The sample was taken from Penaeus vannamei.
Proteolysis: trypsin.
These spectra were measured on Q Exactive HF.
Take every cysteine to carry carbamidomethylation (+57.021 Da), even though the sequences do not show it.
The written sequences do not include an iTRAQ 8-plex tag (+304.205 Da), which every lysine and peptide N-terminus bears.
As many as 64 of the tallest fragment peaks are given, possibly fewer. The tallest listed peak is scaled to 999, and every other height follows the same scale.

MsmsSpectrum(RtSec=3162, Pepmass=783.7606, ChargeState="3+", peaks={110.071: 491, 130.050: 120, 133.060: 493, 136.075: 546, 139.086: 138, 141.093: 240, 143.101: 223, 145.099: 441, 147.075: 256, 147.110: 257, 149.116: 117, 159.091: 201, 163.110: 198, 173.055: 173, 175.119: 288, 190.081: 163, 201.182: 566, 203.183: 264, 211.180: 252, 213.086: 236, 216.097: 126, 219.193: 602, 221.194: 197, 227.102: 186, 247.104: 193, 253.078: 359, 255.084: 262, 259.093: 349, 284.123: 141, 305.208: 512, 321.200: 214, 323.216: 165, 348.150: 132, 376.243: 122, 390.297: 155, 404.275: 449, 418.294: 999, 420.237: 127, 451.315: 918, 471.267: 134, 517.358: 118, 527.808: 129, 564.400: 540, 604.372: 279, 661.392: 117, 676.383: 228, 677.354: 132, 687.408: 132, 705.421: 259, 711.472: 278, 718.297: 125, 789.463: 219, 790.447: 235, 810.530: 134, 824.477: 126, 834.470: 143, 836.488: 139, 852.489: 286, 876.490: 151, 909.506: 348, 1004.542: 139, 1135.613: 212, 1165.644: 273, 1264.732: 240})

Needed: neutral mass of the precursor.
2348.260 Da, calculated as (m/z − 1.00728) × 3.

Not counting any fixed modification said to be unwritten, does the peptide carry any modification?
Yes, it bears oxidation on M8.

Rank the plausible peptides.
LEELSQSM[+15.9949]SDVVFLK - confident, 99%

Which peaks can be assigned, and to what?
305.21,cleaved tag
390.30,a1
418.29,b1
451.32,y1
564.40,y2
676.38,b3
711.47,y3
789.46,b4
810.53,y4
876.49,b5
1004.54,b6

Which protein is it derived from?
Thioredoxin (B1PWB9), residues 42 to 56 (not unique: other genes encoding it, 1).

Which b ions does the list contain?
b1, b3, b4, b5 and b6.

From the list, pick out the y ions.
y1, y2, y3 and y4.